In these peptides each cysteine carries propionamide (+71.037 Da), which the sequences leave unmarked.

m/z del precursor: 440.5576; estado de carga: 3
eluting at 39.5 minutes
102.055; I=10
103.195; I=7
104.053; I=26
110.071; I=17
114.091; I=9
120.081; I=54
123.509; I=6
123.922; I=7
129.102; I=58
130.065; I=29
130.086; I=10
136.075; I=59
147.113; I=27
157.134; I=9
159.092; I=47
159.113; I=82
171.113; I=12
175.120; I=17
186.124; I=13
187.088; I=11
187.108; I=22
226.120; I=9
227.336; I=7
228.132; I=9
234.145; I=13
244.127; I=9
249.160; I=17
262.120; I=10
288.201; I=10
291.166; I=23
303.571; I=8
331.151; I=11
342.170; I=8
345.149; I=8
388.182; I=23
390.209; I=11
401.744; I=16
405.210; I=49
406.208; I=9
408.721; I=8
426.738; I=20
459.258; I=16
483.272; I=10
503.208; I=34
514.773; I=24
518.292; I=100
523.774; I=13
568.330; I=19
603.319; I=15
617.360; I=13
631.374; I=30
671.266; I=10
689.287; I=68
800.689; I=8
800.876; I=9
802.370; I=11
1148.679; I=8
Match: KDGSDWILNGSK
Assignment confidence: very high, 99%
Mods: none; Chemical formula: C57H90N16O20; Error: -0.6 ppm; Matched intensity: 43%; Cleavages seen: 9 of 11; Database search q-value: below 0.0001; Protein match: Long-chain specific acyl-CoA dehydrogenase, mitochondrial (ACADL, A0AAA9U0U6); Species: Bos taurus
Fragment matches: y1-H2O 129.102, y1-NH3 130.086, y1 147.113, imm(W) 159.092, b2-H2O 226.120, y2 234.145, b2 244.127, y3 291.166, b6++ 345.149, b4 388.182, y4 405.210, b5 503.208, y5 518.292, y6 631.374, b6 689.287, b7 802.370

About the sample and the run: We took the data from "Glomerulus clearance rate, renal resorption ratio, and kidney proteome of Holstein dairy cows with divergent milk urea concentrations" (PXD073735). The sample comes from Bos taurus. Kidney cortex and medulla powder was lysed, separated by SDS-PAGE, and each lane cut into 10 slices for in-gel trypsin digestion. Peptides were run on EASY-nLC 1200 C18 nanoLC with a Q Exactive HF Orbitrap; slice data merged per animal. Conditions of this sample: strain: German Holstein; material: kidney cortex and medulla; medium: total mixed ration, 15% crude protein. The enzyme used for digestion was trypsin. Data acquired on Q Exactive HF.